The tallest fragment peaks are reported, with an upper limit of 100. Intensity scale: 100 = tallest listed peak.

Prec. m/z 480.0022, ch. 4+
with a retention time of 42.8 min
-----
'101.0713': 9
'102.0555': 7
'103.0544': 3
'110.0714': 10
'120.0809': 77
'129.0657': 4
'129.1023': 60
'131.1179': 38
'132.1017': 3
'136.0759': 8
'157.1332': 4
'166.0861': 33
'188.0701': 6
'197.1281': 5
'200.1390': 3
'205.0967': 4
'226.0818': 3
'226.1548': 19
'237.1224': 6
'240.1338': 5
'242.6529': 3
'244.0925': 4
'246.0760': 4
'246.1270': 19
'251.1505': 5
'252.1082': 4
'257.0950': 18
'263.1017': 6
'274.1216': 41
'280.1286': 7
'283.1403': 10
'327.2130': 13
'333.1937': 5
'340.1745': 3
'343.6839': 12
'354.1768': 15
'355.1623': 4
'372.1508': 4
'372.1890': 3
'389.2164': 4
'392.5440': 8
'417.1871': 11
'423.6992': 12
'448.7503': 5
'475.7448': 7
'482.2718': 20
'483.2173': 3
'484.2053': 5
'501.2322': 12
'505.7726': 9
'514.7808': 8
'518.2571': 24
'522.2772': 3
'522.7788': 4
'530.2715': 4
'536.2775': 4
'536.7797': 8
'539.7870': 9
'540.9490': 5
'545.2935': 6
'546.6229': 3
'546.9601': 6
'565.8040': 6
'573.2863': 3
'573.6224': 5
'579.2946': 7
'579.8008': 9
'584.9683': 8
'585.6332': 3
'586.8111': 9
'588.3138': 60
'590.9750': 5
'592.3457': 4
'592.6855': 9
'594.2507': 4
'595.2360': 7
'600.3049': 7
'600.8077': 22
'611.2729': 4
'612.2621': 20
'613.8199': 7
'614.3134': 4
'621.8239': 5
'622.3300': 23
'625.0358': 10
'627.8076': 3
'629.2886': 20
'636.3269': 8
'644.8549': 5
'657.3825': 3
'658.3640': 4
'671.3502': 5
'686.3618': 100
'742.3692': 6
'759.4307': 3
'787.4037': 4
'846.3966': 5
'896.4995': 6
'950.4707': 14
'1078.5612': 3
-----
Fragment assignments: 120.0809 imm. F; 588.3138 y9^2+; 166.0861 y1; 518.2571 PKYE internal; 612.2621 b5-NH3; 629.2886 b5; 354.1768 b3-H2O; 950.4707 y7; 501.2322 b4; 417.1871 y3; 110.0714 imm. H; 539.7870 y8^2+; 579.8008 y9-NH3^2+; 101.0713 imm. Q; 392.5440 y9^3+; 136.0759 imm. Y; 102.0555 imm. E; 280.1286 y2; 546.9601 b13^3+ iso1; 742.3692 b6; 263.1017 y2-NH3; 644.8549 y10^2+; 484.2053 b4-NH3; 240.1338 b2-H2O; 611.2729 b5-H2O; 389.2164 PKY internal; 530.2715 y4; 658.3640 y5; 787.4037 y6; 372.1508 NEQ internal; 355.1623 b3-NH3; 483.2173 b4-H2O; 546.6229 b13^3+; 1078.5612 y8; 372.1890 b3
Candidate: KENEQIPKYEKIHNF
P(correct): 0.99
Next best: none
Modifications: none; Precursor error: +0.3 ppm; Explained intensity: 39%; Bond coverage: 12 of 14; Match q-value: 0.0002; Protein match: N-chimaerin (CHN1, P15882); Precursor neutral mass: 1915.980 Da

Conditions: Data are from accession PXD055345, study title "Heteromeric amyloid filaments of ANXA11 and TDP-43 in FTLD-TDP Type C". Taxon: Homo sapiens. Sample conditions: material: prefrontal cortex, sarkosyl-insoluble filament extract; clinical group: FTLD-TDP type C; extract: sarkosyl-insoluble, chymotrypsin digest; fraction: 3. Digestion protease: chymotrypsin. Instrument: Q Exactive Plus, HCD.